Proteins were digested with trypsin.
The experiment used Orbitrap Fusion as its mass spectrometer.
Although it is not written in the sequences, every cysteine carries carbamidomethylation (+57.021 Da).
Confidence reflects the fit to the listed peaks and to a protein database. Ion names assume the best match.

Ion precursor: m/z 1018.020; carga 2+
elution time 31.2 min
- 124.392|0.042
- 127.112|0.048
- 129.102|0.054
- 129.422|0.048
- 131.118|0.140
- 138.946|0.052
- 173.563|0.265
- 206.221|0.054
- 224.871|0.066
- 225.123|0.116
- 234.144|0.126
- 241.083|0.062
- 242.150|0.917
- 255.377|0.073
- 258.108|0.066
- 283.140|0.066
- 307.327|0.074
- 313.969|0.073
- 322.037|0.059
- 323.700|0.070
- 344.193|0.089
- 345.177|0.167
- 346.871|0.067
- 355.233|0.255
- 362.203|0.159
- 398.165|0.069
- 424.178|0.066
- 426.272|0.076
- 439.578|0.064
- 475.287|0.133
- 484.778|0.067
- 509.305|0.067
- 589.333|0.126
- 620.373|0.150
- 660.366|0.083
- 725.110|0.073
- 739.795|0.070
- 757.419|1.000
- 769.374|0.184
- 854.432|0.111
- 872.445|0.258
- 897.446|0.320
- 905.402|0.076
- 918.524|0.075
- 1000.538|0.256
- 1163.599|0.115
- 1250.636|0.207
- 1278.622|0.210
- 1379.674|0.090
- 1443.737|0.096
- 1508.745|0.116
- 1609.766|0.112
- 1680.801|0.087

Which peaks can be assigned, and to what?
129.102 (y1-18), 225.123 (b2-17), 234.144 (y2), 242.150 (b2), 283.140 (int(PAN)), 344.193 (y3-18), 345.177 (y3-17), 355.233 (b3), 362.203 (y3), 398.165 (int(DPAN)), 426.272 (b4), 475.287 (y4), 509.305 (b5-18), 589.333 (y5), 660.366 (y6), 757.419 (y7), 854.432 (b8-18), 872.445 (b8), 897.446 (y16(2+)), 1000.538 (y9), 1163.599 (b10), 1250.636 (y11), 1278.622 (b11), 1379.674 (y12), 1609.766 (y14), 1680.801 (y15)

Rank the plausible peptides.
1. LQLATEESYKDPANIQSK (prob. 99%)

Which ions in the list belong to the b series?
b2, b3, b4, b8, b10 and b11.

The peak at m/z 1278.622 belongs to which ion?
The peak at m/z 1278.622 belongs to b11, i.e. the first 11 residues (LQLATEESYKD), charge 1+.

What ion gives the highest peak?
The m/z 757.419 peak is y7, meaning the last 7 residues (PANIQSK), charge 1+.